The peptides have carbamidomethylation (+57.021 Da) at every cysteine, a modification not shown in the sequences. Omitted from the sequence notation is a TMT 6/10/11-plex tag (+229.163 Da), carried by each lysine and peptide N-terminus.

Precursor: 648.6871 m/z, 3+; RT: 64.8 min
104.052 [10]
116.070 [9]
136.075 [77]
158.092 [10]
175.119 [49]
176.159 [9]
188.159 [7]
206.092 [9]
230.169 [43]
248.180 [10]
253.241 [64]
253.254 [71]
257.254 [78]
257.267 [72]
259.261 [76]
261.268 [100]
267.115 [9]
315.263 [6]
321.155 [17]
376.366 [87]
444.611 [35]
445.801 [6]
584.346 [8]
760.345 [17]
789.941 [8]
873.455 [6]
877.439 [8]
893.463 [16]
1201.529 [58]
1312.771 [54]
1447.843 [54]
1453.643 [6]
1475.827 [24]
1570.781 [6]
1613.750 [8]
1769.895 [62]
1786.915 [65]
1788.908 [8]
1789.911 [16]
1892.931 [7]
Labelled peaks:
136.075,imm(Y)
1201.529,y10
1312.771,b8
1447.843,a9
175.119,y1
230.169,whole tag
1475.827,b9
760.345,y6
321.155,y2-NH3
104.052,imm(M)
158.092,y1-NH3
584.346,b6-NH3^2+
Ranked matches:
1) KRPQSEAGYMYR 90%
Modified residues: only the fixed ones
Matched intensity: 33%
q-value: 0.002
Protein: Metabotropic glutamate receptor 2/3 (MGAL_10B023815, A0A8B6FUF6)
Residues: 936-947
Protein's organism: Mytilus galloprovincialis
Measured neutral mass: 1943.039 Da
Residues the ladder does not order: K1-R2, P3-E6, A7-G8, M10-Y11

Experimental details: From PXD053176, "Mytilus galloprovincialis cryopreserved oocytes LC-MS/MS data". The biological source of the sample is Mytilus galloprovincialis. Proteolysis was carried out with trypsin. The instrument was LTQ Orbitrap Elite.